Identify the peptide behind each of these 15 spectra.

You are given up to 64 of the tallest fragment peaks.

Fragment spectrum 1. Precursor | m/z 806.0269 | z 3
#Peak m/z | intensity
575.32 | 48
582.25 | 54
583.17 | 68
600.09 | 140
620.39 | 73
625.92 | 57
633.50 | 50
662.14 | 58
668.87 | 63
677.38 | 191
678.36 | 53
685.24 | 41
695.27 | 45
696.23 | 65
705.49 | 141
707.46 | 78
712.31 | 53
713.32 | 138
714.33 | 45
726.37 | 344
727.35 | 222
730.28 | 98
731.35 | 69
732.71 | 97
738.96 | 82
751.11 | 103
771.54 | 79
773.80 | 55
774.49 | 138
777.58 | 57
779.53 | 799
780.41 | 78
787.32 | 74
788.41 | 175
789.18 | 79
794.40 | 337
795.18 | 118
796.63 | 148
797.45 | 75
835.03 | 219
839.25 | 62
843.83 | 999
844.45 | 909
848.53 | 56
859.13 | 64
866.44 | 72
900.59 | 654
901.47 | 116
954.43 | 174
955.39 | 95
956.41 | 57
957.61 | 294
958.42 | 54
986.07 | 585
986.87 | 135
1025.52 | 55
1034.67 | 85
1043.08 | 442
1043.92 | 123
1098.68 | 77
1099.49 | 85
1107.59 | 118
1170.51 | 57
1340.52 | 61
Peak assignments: 600.09 b(6)-NH3, 707.46 y(12)++, 712.31 b(7)-H2O, 713.32 b(7)-NH3 or y(6)-H2O, 730.28 b(7), 738.96 y(20)+++, 751.11 y(13)++, 779.53 y(14)++, 843.83 y(15)++ or b(16)++, 900.59 y(16)++, 957.61 y(17)++, 986.07 y(18)++, 1043.08 y(19)++, 1107.59 y(20)++
Ranked matches:
1. SDENGNIEGSYTFVGDDGVERR - firm
Elemental formula: C99H150N30O41 | Bond coverage: 9 of 21 | Protein match: Cuticular protein (BEMITA_LOCUS11391, A0A9P0AHE9) | Organism: Bemisia tabaci

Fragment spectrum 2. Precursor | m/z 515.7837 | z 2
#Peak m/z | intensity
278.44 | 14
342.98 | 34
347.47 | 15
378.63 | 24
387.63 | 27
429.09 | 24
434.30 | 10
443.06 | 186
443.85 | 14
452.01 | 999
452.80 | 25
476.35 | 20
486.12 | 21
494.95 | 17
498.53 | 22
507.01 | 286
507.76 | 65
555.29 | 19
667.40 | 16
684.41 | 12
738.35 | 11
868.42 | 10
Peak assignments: 342.98 b(5)++, 443.06 b(7)++, 476.35 y(4), 507.01 p-H2O++, 684.41 b(5)
Ranked matches:
1. RRLEEAEK - firm
Elemental formula: C42H75N15O15 | Bond coverage: 3 of 7 | Protein match: Troponin T (BEMITA_LOCUS5812, A0A9P0C9B1) | Organism: Bemisia tabaci

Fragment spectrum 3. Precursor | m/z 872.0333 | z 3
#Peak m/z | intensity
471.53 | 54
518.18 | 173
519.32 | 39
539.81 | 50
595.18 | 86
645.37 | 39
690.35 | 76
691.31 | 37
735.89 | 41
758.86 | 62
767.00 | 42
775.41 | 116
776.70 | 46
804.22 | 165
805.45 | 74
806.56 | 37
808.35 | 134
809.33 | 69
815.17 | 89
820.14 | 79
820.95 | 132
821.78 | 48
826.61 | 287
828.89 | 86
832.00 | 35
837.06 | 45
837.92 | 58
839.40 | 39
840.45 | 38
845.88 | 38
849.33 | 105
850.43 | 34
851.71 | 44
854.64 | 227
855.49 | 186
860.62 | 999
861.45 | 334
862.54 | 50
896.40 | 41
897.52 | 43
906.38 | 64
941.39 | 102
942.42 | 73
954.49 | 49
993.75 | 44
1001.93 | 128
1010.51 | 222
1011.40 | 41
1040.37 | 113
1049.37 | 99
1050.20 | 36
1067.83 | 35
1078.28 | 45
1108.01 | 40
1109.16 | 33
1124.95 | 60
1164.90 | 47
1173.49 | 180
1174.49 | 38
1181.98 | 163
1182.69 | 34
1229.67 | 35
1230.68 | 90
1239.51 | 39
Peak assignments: 518.18 y(5), 519.32 y(5) 13C, 595.18 b(5), 690.35 y(7), 775.41 y(14)++, 804.22 y(8), 826.61 y(22)+++, 839.40 y(15)++, 896.40 y(16)++, 941.39 y(9), 942.42 y(9) 13C, 1001.93 y(18)-NH3++ or y(18)-H2O++, 1010.51 y(18)++, 1040.37 b(18)-NH3++ or b(18)-H2O++, 1049.37 b(18)++, 1124.95 y(20)++, 1181.98 y(21)++
Ranked matches:
1. HNNNDNNNKNENNHHNGDANASR - firm
Elemental formula: C98H148N44O42 | Bond coverage: 11 of 22

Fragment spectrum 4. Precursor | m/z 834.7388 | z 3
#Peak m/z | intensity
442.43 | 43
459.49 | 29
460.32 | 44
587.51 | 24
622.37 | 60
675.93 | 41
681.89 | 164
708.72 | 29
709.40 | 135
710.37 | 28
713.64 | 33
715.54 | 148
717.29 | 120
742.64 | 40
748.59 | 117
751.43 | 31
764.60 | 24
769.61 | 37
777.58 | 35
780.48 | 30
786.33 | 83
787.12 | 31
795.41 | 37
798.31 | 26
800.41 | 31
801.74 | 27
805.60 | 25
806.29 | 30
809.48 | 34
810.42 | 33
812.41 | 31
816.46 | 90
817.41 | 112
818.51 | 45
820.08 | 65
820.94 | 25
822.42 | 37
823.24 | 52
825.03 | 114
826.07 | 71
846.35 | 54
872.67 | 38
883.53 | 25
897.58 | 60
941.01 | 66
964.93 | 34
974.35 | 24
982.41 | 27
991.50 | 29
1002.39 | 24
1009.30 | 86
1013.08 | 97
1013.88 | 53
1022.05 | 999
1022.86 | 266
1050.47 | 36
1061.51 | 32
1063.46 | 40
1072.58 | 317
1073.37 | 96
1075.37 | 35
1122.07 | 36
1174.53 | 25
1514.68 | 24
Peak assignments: 460.32 b(5), 622.37 y(6), 681.89 y(20)+++, 709.40 y(7), 710.37 y(7) 13C, 715.54 y(21)+++, 748.59 y(22)+++, 872.67 y(17)++, 897.58 b(18)++, 941.01 b(19)++, 1002.39 b(10), 1013.08 y(20)-H2O++, 1022.05 y(20)++, 1061.51 y(10), 1072.58 y(21)++, 1122.07 y(22)++, 1174.53 y(11)
Ranked matches:
1. SGDVTPTTSRPASALSQHSSSSSVR - good
Elemental formula: C100H168N34O41 | Bond coverage: 9 of 24 | Protein match: Uncharacterized protein (BEMITA_LOCUS4474, A0A9P0F118) | Organism: Bemisia tabaci

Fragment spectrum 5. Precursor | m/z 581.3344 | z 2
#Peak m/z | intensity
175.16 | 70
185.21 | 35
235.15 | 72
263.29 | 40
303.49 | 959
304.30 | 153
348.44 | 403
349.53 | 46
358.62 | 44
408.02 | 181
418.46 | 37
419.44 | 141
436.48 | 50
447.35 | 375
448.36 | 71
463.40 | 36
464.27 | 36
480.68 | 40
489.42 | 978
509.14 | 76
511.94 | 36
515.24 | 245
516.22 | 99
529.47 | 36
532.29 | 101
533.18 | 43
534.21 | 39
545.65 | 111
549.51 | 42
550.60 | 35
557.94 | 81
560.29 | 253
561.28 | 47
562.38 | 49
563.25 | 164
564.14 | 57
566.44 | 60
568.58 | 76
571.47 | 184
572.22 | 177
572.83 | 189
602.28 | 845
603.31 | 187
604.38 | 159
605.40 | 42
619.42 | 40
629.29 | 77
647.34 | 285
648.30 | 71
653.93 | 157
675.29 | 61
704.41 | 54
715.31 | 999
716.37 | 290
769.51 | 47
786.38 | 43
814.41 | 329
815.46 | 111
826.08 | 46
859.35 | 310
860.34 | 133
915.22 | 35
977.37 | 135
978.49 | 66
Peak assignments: 175.16 y(1), 185.21 b(2), 303.49 y(2), 348.44 b(3), 408.02 y(7)++, 447.35 b(4), 448.36 b(4) 13C, 489.42 y(8)++, 515.24 y(4), 516.22 y(4) 13C, 532.29 a(5), 545.65 y(9)++, 560.29 b(5), 561.28 b(5) 13C, 602.28 y(5), 603.31 y(5) 13C, 629.29 b(6)-H2O, 647.34 b(6), 648.30 b(6) 13C, 715.31 y(6), 716.37 y(6) 13C, 814.41 y(7), 815.46 y(7) 13C, 859.35 b(8), 860.34 b(8) 13C, 977.37 y(8), 978.49 y(8) 13C
Ranked matches:
1. ALYVISPDKR - firm
Elemental formula: C53H88N14O15 | Bond coverage: 8 of 9

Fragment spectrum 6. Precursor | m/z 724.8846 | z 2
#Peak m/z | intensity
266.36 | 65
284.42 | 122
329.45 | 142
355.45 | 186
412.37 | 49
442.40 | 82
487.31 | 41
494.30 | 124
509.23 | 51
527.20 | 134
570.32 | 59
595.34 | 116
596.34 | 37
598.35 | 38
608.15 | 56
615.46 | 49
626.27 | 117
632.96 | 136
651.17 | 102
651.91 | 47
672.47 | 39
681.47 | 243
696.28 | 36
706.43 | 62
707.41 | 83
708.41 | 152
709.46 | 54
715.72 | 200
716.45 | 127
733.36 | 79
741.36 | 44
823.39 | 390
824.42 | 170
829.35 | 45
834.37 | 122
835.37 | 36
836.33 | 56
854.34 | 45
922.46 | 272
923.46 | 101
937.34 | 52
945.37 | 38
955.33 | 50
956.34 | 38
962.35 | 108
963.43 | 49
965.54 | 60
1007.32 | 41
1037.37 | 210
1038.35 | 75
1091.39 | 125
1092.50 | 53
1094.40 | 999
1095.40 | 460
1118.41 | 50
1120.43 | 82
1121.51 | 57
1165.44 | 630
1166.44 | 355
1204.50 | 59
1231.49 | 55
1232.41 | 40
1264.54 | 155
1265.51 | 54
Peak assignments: 494.30 y(4), 509.23 b(6)-H2O, 527.20 b(6), 595.34 y(5), 596.34 y(5) 13C, 598.35 a(7), 626.27 b(7), 632.96 y(12)++, 681.47 y(13)++, 708.41 y(6), 709.46 y(6) 13C, 715.72 p-H2O++, 741.36 b(8), 823.39 y(7), 824.42 y(7) 13C, 836.33 b(9)-H2O, 854.34 b(9), 922.46 y(8), 923.46 y(8) 13C, 937.34 b(10)-H2O, 955.33 b(10), 956.34 b(10) 13C, 1037.37 y(9), 1038.35 y(9) 13C, 1094.40 y(10), 1095.40 y(10) 13C, 1118.41 b(11), 1165.44 y(11), 1166.44 y(11) 13C, 1231.49 b(12), 1232.41 b(12) 13C, 1264.54 y(12), 1265.51 y(12) 13C
Ranked matches:
1. SPVAGDVDLTYIAK - firm
Elemental formula: C65H105N15O22 | Bond coverage: 12 of 13

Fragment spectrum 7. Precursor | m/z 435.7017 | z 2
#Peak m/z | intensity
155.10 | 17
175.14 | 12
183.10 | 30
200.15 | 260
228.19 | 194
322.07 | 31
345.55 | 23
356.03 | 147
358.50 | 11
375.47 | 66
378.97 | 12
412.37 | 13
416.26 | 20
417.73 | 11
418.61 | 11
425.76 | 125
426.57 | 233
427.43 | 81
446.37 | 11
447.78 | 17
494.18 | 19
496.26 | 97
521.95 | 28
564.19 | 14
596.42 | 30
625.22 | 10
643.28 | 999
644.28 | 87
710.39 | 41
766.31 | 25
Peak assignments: 175.14 y(1), 200.15 a(2), 228.19 b(2), 322.07 y(5)++, 426.57 p-H2O++, 496.26 y(4), 643.28 y(5), 644.28 y(5) 13C
Ranked matches:
1. NIFATC(mmts)R - firm
Elemental formula: C36H59N11O10S2 | Bond coverage: 3 of 6 | Protein match: C-factor (BEMITA_LOCUS12832, A0A9P0ANV5) | Organism: Bemisia tabaci

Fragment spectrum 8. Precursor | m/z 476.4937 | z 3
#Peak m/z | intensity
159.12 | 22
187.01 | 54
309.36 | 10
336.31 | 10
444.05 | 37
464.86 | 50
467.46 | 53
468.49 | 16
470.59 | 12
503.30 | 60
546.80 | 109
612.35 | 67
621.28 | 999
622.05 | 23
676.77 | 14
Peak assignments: 159.12 a(2), 336.31 b(3), 503.30 y(9)++, 546.80 y(10)++, 612.35 y(11)-H2O++, 621.28 y(11)++
Ranked matches:
1. GEC(mmts)SGSEDC(mmts)PHSK - good
Elemental formula: C52H82N16O23S4 | Bond coverage: 3 of 12 | Protein match: EGF-like domain-containing protein (BEMITA_LOCUS4861, A0A9P0C472) | Organism: Bemisia tabaci

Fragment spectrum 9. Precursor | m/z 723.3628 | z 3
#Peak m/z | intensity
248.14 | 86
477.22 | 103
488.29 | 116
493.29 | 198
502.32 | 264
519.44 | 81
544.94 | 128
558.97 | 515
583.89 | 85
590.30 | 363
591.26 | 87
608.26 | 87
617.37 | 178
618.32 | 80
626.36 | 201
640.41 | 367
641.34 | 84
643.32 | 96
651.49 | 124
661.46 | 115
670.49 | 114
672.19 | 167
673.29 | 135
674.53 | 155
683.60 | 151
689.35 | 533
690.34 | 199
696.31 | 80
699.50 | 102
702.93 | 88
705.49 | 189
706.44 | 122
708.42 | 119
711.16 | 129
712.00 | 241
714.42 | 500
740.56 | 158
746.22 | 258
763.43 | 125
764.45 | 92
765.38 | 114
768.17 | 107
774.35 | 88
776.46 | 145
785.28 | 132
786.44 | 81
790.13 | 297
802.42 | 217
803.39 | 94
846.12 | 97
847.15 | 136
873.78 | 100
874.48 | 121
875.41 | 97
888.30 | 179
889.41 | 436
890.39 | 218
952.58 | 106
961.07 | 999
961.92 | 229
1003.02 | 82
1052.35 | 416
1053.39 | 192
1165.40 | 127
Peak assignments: 248.14 y(2), 477.22 y(4), 502.32 b(8)++, 558.97 b(9)++, 590.30 y(5), 591.26 y(5) 13C, 640.41 b(10)++, 689.35 y(6), 690.34 y(6) 13C, 712.00 y(12)++, 740.56 b(12)++, 746.22 b(6), 776.46 y(13)++, 790.13 b(13)++, 802.42 y(7), 803.39 y(7) 13C, 874.48 b(7), 889.41 y(8), 890.39 y(8) 13C, 961.07 b(16)++, 1052.35 y(9), 1053.39 y(9) 13C
Ranked matches:
1. SERDEEKEIYSLVINDTK - firm
Elemental formula: C92H150N24O36 | Bond coverage: 11 of 17 | Protein match: Uncharacterized protein (BEMITA_LOCUS10846, A0A9P0AKB1) | Organism: Bemisia tabaci

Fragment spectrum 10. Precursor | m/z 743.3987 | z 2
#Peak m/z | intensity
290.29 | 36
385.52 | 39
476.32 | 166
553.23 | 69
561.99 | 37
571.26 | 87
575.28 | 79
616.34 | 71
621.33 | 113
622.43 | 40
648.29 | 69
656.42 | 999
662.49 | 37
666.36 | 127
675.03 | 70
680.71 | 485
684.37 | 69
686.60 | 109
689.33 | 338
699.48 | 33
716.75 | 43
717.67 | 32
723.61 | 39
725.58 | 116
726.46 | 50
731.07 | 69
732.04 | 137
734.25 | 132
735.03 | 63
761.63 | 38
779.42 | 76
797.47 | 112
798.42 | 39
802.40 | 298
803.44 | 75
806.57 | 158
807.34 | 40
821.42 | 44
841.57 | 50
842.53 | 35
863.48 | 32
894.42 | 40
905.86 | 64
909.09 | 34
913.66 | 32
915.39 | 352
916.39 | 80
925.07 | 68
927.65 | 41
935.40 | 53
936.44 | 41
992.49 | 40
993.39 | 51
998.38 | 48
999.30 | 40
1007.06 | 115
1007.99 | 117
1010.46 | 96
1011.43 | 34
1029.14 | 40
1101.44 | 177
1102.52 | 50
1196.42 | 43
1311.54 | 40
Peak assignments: 476.32 y(3), 553.23 b(5)-H2O, 571.26 b(5), 575.28 y(4), 656.42 y(10)++, 666.36 b(6)-H2O, 684.37 b(6), 689.33 y(5), 734.25 p-H2O++, 779.42 b(7)-H2O, 797.47 b(7), 798.42 b(7) 13C, 802.40 y(6), 803.44 y(6) 13C, 894.42 b(8)-NH3, 915.39 y(7), 916.39 y(7) 13C, 992.49 b(9)-H2O, 1010.46 b(9), 1011.43 b(9) 13C, 1101.44 y(8), 1102.52 y(8) 13C
Ranked matches:
1. SSPLWLLNVWDR - firm
Elemental formula: C70H104N18O18 | Bond coverage: 7 of 11 | Protein match: ATP-dependent RNA helicase (BEMITA_LOCUS3512, A0A9P0A4L1) | Organism: Bemisia tabaci

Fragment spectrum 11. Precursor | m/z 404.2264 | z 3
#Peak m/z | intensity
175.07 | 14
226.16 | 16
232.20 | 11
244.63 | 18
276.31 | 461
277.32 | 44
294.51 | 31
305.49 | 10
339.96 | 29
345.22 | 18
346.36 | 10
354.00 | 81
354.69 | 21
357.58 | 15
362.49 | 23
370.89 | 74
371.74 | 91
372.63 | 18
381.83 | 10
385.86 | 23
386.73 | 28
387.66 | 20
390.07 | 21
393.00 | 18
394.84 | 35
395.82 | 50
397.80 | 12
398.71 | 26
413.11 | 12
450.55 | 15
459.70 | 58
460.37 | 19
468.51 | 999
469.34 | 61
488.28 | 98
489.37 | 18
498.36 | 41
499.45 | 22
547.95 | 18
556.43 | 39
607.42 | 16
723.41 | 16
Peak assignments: 276.31 y(2), 362.49 b(6)++, 468.51 b(8)++, 488.28 y(4), 489.37 y(4) 13C, 498.36 b(4), 556.43 y(9)++
Ranked matches:
1. VNRKPQPDTR - firm
Elemental formula: C50H87N19O16 | Bond coverage: 4 of 9 | Protein match: Septin-type G domain-containing protein (BEMITA_LOCUS10470, A0A9P0G5N1) | Organism: Bemisia tabaci

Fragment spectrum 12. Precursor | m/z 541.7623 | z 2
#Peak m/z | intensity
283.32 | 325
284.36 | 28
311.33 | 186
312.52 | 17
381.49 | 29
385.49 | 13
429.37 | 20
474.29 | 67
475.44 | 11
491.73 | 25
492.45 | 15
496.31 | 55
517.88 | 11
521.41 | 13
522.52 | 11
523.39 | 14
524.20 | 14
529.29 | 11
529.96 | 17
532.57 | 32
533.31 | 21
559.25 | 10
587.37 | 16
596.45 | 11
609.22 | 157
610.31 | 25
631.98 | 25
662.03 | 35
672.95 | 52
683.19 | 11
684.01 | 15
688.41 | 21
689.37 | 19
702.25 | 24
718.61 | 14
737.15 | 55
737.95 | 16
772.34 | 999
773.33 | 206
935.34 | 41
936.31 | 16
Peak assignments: 283.32 a(2), 311.33 b(2), 474.29 b(3), 475.44 b(3) 13C, 496.31 y(4), 609.22 y(5), 610.31 y(5) 13C, 702.25 b(5), 772.34 y(6), 773.33 y(6) 13C, 935.34 y(7)
Ranked matches:
1. FYYIDSFK - firm
Elemental formula: C55H71N9O14 | Bond coverage: 5 of 7 | Protein match: Regucalcin (BEMITA_LOCUS8780, A0A9P0AGF3) | Organism: Bemisia tabaci

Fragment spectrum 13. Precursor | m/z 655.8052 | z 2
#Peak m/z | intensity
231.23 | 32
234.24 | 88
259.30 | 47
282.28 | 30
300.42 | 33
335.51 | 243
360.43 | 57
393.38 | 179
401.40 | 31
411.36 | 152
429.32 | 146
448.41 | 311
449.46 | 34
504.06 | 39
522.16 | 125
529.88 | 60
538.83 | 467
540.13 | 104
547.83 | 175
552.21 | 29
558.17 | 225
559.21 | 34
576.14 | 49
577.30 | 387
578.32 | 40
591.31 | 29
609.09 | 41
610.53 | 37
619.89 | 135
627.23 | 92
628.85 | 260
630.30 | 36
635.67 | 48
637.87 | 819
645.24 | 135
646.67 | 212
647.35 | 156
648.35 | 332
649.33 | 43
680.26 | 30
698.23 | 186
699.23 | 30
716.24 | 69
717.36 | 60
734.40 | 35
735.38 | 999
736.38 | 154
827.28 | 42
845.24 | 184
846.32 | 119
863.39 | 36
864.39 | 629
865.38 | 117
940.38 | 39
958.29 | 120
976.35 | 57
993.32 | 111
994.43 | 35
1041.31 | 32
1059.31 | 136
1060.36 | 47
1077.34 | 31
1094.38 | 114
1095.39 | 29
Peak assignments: 234.24 y(2), 448.41 y(4), 449.46 y(4) 13C, 538.83 y(10)-H2O++, 547.83 y(10)++, 558.17 b(5)-H2O, 576.14 b(5), 577.30 y(5), 578.32 y(5) 13C, 591.31 y(11)++, 630.30 y(6)-H2O, 645.24 b(6)-H2O, 646.67 p-H2O++, 648.35 y(6), 649.33 y(6) 13C, 716.24 b(7)-H2O, 734.40 b(7), 735.38 y(7), 736.38 y(7) 13C, 845.24 b(8)-H2O, 846.32 b(8)-H2O 13C, 863.39 b(8), 864.39 y(8), 865.38 y(8) 13C, 993.32 y(9), 994.43 y(9) 13C, 1094.38 y(10), 1095.39 y(10) 13C
Ranked matches:
1. ESTEESAELTSK - good
Elemental formula: C52H87N13O26 | Bond coverage: 9 of 11 | Protein match: Dynamin-type G domain-containing protein (BEMITA_LOCUS6268, A0A9P0F0W2) | Organism: Bemisia tabaci

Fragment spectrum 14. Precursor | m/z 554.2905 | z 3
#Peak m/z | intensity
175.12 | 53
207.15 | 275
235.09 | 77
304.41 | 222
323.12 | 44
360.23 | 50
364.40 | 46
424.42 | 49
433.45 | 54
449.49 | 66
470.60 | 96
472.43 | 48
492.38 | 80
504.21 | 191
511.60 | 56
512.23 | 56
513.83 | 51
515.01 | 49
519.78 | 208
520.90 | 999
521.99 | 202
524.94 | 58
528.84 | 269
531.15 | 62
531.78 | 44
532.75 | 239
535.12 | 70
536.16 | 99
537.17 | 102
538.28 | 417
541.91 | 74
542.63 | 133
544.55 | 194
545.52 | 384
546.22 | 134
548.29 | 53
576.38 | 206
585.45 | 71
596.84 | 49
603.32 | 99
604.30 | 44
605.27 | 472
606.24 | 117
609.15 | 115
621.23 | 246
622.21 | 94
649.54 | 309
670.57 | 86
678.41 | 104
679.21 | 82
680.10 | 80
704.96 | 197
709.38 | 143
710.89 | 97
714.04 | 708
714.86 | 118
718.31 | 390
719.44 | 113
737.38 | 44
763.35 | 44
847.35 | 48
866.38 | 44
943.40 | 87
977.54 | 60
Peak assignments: 175.12 y(1), 207.15 a(2), 235.09 b(2), 504.21 y(4), 520.90 y(9)++, 528.84 b(9)++, 576.38 y(10)-H2O++, 585.45 y(10)++, 603.32 b(5)-H2O, 605.27 y(5), 606.24 y(5) 13C, 621.23 b(5), 622.21 b(5) 13C, 649.54 y(11)++, 670.57 b(12)-H2O++, 704.96 y(12)-H2O++, 714.04 y(12)++, 718.31 y(6) or b(6), 943.40 y(8) or b(8)
Ranked matches:
1. SFEKEPPKLTAEER - firm
Elemental formula: C73H117N19O25 | Bond coverage: 7 of 13 | Protein match: Bifunctional purine biosynthesis protein ATIC (BEMITA_LOCUS14135, A0A9P0APQ9) | Organism: Bemisia tabaci

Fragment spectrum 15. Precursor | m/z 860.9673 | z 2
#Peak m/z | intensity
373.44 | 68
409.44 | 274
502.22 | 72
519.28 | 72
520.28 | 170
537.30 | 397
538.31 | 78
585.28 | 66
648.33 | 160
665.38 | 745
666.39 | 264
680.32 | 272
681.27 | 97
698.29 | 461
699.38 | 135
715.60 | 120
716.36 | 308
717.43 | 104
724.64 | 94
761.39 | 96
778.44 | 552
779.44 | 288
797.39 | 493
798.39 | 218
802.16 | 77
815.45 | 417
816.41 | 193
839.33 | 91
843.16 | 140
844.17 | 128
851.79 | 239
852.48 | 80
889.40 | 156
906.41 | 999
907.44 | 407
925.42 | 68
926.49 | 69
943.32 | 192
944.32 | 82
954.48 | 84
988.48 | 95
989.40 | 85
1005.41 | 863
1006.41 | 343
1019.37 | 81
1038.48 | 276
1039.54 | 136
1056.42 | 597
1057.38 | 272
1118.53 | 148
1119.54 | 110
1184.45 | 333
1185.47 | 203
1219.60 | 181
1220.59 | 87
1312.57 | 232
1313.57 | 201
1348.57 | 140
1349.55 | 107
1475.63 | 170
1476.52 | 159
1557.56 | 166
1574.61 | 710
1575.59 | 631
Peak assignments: 373.44 b(3), 409.44 y(3), 502.22 b(4), 519.28 y(4)-H2O, 520.28 y(4)-NH3, 537.30 y(4), 538.31 y(4) 13C, 585.28 b(5)-H2O, 648.33 y(5)-NH3, 665.38 y(5), 666.39 y(5) 13C, 698.29 b(6)-H2O, 699.38 b(6)-H2O 13C, 716.36 b(6), 717.43 b(6) 13C, 724.64 y(12)++, 761.39 y(6)-NH3, 778.44 y(6), 779.44 y(6) 13C, 797.39 b(7)-H2O, 798.39 b(7)-H2O 13C, 815.45 b(7), 816.41 b(7) 13C, 851.79 p-H2O++, 889.40 y(7)-NH3, 906.41 y(7), 907.44 y(7) 13C, 925.42 b(8)-H2O, 926.49 b(8)-NH3, 943.32 b(8), 944.32 b(8) 13C, 988.48 y(8)-NH3, 1005.41 y(8), 1006.41 y(8) 13C, 1038.48 b(9)-H2O, 1056.42 b(9), 1057.38 b(9) 13C, 1118.53 y(9), 1119.54 y(9) 13C, 1184.45 b(10), 1185.47 b(10) 13C, 1219.60 y(10), 1220.59 y(10) 13C, 1312.57 b(11), 1313.57 b(11) 13C, 1348.57 y(11), 1349.55 y(11) 13C, 1475.63 b(12), 1476.52 b(12) 13C, 1574.61 b(13), 1575.59 b(13) 13C
Ranked matches:
1. SWVETLVQLQQYVK - firm
Elemental formula: C80H125N19O23 | Bond coverage: 12 of 13 | Protein match: Adenylyl cyclase-associated protein (BEMITA_LOCUS1796, A0A9P0A2S8) | Organism: Bemisia tabaci

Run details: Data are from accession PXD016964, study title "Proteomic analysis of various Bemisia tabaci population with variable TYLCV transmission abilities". Species: Bemisia tabaci. Whole-body proteomes of nine laboratory-reared whitefly populations from two cryptic species (MEAM1 and MED) differing in their ability to transmit Tomato yellow leaf curl virus were compared. The aim was to find insect and bacterial symbiont proteins associated with efficient virus transmission, with three biological and three technical replicates per population. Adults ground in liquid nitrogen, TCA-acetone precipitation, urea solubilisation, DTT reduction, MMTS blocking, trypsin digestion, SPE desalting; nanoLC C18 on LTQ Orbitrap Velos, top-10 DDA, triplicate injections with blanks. Protein cleavage by trypsin. Data acquired on LTQ Orbitrap Velos. Fragment tolerance: 0.5 m/z.